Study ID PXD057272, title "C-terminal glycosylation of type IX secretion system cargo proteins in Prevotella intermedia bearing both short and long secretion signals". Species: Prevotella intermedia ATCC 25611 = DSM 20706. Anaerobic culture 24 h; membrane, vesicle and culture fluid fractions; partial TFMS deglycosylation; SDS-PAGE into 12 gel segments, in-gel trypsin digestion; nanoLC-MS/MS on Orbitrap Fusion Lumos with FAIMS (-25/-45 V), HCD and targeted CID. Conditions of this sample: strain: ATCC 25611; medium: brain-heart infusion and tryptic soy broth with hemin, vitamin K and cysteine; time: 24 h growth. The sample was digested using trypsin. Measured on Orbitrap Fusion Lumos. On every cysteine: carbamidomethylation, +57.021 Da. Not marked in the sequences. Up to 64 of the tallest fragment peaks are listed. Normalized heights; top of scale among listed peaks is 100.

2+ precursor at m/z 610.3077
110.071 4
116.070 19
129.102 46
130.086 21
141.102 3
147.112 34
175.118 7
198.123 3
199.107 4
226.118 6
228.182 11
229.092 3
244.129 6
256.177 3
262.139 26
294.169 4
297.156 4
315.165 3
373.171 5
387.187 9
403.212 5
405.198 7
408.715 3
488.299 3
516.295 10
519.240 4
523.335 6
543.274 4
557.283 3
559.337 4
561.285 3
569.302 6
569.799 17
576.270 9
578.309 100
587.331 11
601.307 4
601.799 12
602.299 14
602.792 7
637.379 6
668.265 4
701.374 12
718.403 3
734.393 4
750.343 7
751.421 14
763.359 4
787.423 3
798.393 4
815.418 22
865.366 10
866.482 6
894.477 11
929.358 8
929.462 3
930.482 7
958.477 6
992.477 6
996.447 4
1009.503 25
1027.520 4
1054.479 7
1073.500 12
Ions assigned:
147.112,y1 +K
262.139,y2 +D
405.198,y3 +E[+14.0157]
519.240,y4 +N
256.177,b2 +RV
403.212,b3 +M[+15.9949]
516.295,b4 +L
587.331,b5 +A
294.169,b5++
701.374,b6 +N
815.418,b7 +N
958.477,b8 +E[+14.0157]
1073.500,b9 +D
129.102,y1-H2O
130.086,y1-NH3
244.129,y2-H2O
387.187,y3-H2O
523.335,b5-CH4SO
637.379,b6-CH4SO
751.421,b7-CH4SO
798.393,b7-NH3
894.477,b8-CH4SO
1009.503,b9-CH4SO
228.182,a2
488.299,a4
559.337,a5
787.423,a7
930.482,a8
578.309,parent-CH4SO++
601.307,parent-H2O++
601.799,parent-NH3++
602.299,parent-NH3++ isotope
Best hit: RVM[+15.9949]LANNE[+14.0157]DK
Posterior probability: 0.90
Chemical formula: C49H86N16O18S | Monoisotopic mass: 1218.6027 Da | Precursor error: -1.5 ppm | Share of listed intensity explained: 72% | Residues the ladder does not order: R1-V2